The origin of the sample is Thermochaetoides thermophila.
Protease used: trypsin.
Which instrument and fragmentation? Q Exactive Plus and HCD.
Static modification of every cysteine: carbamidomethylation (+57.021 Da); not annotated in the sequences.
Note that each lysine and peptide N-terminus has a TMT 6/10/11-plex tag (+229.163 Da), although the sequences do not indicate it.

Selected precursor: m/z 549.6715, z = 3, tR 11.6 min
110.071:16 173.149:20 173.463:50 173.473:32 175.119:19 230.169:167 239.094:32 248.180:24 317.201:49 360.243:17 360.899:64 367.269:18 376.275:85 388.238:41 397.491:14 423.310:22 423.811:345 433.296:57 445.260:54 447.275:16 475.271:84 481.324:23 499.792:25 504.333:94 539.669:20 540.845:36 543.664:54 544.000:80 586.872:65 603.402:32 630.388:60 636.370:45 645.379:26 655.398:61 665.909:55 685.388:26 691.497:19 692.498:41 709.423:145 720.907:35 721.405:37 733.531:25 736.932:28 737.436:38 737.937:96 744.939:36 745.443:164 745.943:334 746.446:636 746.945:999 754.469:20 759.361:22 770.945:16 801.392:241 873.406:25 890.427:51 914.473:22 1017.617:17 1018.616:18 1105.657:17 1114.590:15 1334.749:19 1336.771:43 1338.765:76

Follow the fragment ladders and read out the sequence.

The precursor appears at m/z 549.6715 with charge 3+; its neutral mass is 1645.993 Da.

Series: b; read from: N-terminus; start: a proton (1.007):
b1 317.201: +316.194 = S with the terminal +229.16
b2 388.238: +71.037 = A
b3 475.271: +87.033 = S
b? 801.392: +326.121 = a mass that would fit Y + Y
b? 914.473: +113.081 = L/I
Difference between MH+ less water and the last b ion: 714.52 = a mass that would fit K(+229.16) + K(+229.16)

Putting the steps together: SAS[gap 326.121]L[gap 714.52]. This is not a full sequence. Leu and Ile weigh the same, so both are written L.

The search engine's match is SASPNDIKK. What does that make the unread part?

Gap 326.121 -> PND (326.123)
Gap 714.52 -> K[TMT6plex]K[TMT6plex] (714.516)
Total: 1645.997 Da calculated, 1645.993 Da from the precursor.

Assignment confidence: firm, 99%
Explained peaks: y1 +K at 376.275, y2 +K at 733.531, y2^2+ at 367.269, y3^2+ +I at 423.811, y4^2+ +D at 481.324, y6^2+ +PN at 586.872, y7^2+ +S at 630.388, y8^2+ +A at 665.909, b1 +S at 317.201, b2 +A at 388.238, b3 +S at 475.271, b6 +PND at 801.392, b7 +I at 914.473, b8^2+ +K at 636.370, a2 at 360.243, a3 at 447.275, p-18^3+ at 543.664, p-17^3+ at 544.000, cleaved tag at 230.169